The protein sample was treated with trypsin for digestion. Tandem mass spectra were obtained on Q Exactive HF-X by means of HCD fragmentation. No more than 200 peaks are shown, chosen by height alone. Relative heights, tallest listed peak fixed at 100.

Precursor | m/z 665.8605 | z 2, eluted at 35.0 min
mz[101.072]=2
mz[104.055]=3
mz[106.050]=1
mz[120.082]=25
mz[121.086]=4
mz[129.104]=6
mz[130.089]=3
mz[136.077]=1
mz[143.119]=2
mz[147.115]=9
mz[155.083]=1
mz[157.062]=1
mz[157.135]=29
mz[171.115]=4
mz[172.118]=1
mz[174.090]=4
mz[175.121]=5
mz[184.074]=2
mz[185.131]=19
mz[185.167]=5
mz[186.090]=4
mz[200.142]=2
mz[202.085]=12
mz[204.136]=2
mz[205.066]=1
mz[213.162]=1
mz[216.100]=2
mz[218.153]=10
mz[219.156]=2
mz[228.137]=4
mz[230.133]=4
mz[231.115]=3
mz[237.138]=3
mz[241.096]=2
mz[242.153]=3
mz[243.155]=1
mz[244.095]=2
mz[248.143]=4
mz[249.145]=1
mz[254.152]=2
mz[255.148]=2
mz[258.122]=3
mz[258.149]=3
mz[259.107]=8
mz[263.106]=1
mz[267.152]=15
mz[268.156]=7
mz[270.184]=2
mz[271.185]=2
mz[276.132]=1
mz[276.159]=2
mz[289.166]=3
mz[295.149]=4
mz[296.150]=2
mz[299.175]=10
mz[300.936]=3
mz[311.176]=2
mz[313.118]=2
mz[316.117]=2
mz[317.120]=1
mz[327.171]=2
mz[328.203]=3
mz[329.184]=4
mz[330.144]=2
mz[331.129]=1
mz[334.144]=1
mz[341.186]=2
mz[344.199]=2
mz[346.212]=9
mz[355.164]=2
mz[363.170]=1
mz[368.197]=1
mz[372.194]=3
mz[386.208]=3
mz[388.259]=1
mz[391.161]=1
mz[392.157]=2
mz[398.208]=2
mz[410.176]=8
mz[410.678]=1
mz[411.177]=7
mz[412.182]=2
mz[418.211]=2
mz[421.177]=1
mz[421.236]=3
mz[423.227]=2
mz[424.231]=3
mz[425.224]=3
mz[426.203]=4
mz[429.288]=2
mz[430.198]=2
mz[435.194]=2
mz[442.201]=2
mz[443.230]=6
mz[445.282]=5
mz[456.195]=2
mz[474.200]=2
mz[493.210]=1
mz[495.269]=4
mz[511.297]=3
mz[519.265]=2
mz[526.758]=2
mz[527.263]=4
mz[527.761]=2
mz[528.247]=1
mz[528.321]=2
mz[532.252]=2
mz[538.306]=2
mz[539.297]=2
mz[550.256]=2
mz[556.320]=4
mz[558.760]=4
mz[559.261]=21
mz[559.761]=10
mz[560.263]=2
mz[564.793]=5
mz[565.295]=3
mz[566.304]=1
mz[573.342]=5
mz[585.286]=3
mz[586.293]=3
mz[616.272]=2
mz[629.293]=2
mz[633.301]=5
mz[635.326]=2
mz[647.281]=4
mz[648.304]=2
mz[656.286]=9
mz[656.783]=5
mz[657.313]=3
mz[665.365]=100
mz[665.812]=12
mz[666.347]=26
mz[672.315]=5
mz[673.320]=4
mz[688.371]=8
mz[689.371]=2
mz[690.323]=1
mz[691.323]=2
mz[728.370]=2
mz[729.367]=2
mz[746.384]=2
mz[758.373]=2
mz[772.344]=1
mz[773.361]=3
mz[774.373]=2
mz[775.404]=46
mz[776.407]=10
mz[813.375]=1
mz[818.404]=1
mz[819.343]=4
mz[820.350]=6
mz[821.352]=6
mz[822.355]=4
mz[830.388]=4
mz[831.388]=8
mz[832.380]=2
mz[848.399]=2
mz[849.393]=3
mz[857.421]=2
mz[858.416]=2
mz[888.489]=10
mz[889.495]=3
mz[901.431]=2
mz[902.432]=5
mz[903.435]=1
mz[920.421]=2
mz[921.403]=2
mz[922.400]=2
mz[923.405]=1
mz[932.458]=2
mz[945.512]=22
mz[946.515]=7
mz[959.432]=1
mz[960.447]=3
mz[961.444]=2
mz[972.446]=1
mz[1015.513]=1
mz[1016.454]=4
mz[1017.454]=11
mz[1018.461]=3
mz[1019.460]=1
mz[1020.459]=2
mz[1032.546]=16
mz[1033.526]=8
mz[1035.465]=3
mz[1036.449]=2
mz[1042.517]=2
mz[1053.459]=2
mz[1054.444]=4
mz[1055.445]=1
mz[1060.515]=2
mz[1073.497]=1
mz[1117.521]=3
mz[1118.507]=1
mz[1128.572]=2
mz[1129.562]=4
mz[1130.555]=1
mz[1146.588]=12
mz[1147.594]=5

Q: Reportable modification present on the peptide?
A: The answer is no.

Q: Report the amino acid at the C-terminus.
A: Lysine, i.e. K.

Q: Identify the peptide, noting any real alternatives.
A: ALNSGISDQVQAK
Confidence: confident

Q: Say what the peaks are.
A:
  101.07 immonium Q
  129.10 y_1-18
  130.09 y_1-17
  143.12 int(GI-28)
  147.12 y_1
  157.14 a_2
  171.12 int(GI)
  172.12 int(GI)+i
  174.09 int(NS-28)
  184.07 int(NS-18)
  185.13 b_2
  200.14 y_2-18
  202.09 int(NS)
  216.10 int(DQ-28)
  218.15 y_2
  219.16 y_2+i
  228.14 int(LN)
  241.10 int(NSG-18)
  244.10 int(DQ)
  258.15 int(SGI)
  259.11 int(NSG)
  299.18 b_3
  313.12 int(SDQ-18)
  328.20 y_3-18
  329.18 y_3-17
  331.13 int(SDQ)
  346.21 y_3
  368.20 b_4-18
  372.19 int(LNSG)
  386.21 b_4
  425.22 b_5-18
  426.20 b_5-17
  430.20 int(SDQV)
  443.23 b_5
  445.28 y_4
  528.32 a_6
  538.31 b_6-18
  556.32 b_6
  564.79 y_11-18^2
  565.30 y_11-18^2+i
  573.34 y_5
  688.37 y_6
  689.37 y_6+i
  758.37 b_8
  775.40 y_7
  776.41 y_7+i
  888.49 y_8
  889.50 y_8+i
  945.51 y_9
  946.52 y_9+i
  1015.51 y_10-17
  1032.55 y_10
  1128.57 y_11-18
  1129.56 y_11-17
  1146.59 y_11
  1147.59 y_11+i

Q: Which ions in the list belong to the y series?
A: y1, y2, y3, y4, y5, y6, y7, y8, y9, y10 and y11.

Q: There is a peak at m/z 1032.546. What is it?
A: At m/z 1032.546: y_10, corresponding to the last 10 residues (SGISDQVQAK), charge 1+.